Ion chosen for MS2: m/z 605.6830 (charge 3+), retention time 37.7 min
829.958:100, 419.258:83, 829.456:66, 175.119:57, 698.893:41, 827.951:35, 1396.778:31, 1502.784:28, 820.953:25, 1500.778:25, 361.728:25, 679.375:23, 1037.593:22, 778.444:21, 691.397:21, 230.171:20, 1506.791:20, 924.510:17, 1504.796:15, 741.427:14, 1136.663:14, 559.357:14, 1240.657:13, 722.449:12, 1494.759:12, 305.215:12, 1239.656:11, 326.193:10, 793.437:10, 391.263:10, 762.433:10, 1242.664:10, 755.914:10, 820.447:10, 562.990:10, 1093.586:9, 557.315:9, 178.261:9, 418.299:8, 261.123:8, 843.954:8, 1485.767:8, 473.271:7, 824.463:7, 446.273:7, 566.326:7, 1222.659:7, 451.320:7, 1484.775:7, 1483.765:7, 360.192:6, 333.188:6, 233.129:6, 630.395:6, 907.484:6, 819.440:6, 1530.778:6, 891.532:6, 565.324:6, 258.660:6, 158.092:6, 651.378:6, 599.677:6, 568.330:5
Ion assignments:
175.12,y1
722.45,y3
361.73,y3^2+
924.51,y5
1037.59,y6
1136.66,y7
1396.78,y9
698.89,y9^2+
419.26,b1
679.38,b3
778.44,b4
891.53,b5
1093.59,b7
158.09,y1-NH3
820.45,y4-NH3
907.48,y5-NH3
391.26,a1
651.38,a3
599.68,prec-H2O^3+
233.13,int(PY-CO)
261.12,int(PY)
360.19,int(PYV)
305.22,tag ion
Top hit: (tmtpro)-NPYVLSDK(tmtpro)DR, firm, 99%
Theoretical neutral mass: 1814.0183 Da
Mass error: +4.9 ppm
Explained intensity: 41%
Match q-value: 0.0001
Source protein: Leucyl-cystinyl aminopeptidase (Lnpep, Q8C129)
Location: 719-728
Precursor neutral mass: 1814.027 Da

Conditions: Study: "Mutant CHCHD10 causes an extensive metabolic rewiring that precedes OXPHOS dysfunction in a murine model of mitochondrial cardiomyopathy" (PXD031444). The sample comes from Mus musculus. Sample conditions: material: heart. Proteolytic enzyme: trypsin. Fragment spectra were generated by HCD and measured on Orbitrap Fusion Lumos.